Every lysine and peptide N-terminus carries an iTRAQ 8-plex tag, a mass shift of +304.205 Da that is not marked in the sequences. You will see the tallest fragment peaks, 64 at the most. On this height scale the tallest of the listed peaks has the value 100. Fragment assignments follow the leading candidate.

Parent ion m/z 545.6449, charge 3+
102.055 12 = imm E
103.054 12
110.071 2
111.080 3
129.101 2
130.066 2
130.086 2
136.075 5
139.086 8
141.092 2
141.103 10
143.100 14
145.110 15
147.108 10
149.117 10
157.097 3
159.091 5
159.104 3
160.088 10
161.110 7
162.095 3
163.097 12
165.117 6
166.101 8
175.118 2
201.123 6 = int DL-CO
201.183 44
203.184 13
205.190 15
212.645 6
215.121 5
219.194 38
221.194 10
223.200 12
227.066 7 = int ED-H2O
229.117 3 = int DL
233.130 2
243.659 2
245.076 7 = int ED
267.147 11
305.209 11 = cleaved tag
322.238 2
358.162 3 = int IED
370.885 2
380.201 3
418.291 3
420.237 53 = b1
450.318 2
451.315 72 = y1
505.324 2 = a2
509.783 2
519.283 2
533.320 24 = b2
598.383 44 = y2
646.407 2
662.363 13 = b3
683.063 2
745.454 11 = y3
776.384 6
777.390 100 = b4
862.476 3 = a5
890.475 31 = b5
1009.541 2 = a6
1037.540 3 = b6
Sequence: DIEDLFFK, probability 0.99
Modified residues: only the fixed ones; Chemical formula: C63[13C]14H119N15[15N]2O21; Monoisotopic mass: 1633.9177 Da; Precursor mass error: -2.9 ppm; Explained intensity: 55%; Backbone bonds with an ion: 7 of 7; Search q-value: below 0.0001; Protein: Serine/arginine-rich splicing factor 9 (A0A3Q1GDV9); Species: Acanthochromis polyacanthus; Residues the ladder does not order: none

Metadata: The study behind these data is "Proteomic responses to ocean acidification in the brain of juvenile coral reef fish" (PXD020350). Source species: Acanthochromis polyacanthus. Recorded for this sample: material: whole brain; time: juvenile, 5 weeks old; extract: protein, tryptic peptides, SCX fractionated; mixed channels: control and elevated CO2 (short-term, long-term, inter-generational) for sensitive and tolerant parental phenotypes. Proteolysis was carried out with trypsin. The data come from Q Exactive HF.